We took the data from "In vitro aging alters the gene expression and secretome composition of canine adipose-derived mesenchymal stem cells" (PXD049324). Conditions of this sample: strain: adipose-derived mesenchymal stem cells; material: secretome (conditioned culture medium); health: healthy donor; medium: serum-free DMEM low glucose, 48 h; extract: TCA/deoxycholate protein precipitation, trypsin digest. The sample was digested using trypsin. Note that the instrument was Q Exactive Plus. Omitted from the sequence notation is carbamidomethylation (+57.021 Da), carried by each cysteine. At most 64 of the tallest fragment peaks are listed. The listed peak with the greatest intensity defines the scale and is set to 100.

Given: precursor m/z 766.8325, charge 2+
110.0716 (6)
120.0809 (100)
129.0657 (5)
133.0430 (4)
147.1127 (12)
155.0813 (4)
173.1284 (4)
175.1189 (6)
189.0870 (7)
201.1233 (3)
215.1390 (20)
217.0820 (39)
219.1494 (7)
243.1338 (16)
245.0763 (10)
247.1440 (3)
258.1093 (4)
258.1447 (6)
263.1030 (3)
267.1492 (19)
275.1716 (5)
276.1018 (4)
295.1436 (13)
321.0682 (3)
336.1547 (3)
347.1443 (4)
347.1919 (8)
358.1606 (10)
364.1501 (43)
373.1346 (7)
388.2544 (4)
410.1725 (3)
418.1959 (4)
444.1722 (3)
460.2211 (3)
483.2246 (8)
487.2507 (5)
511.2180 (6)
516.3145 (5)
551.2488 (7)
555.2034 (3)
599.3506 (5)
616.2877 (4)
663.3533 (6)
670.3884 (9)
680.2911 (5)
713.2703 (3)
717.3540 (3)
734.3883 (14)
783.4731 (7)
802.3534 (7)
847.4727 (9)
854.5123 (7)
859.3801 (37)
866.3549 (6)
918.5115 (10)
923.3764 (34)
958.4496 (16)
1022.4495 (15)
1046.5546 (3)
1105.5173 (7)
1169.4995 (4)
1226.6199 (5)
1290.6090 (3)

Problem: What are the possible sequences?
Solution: TDFFVGGEEGM[+15.9949]AEK
Confidence: near certain, 99%
Could also be: none in contention

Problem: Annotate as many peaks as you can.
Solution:
120.0809: F immonium
147.1127: y1
189.0870: a2
217.0820: b2
219.1494: int(FV-CO)
247.1440: int(FV)
258.1447: y2-H2O
263.1030: int(DF)
267.1492: int(FF-CO)
276.1018: int(GM[+15.9949]A)
295.1436: int(FF)
336.1547: a3
347.1919: y3
364.1501: b3
373.1346: int(GGEE)
410.1725: int(DFF)
483.2246: a4
487.2507: y5-CH4SO
511.2180: b4
551.2488: y5
680.2911: y6
802.3534: y8-CH4SO
859.3801: y9-CH4SO
866.3549: y8
923.3764: y9
958.4496: y10-CH4SO
1022.4495: y10
1105.5173: y11-CH4SO
Probably co-isolated: IEDEQALAM[+15.9949]QLQK (2+, m/z 766.88): b2 243.1338, y2 275.1716, b3 358.1606, y3 388.2544, y4 516.3145, y5 663.3533, y6 734.3883, y7 847.4727, y8 918.5115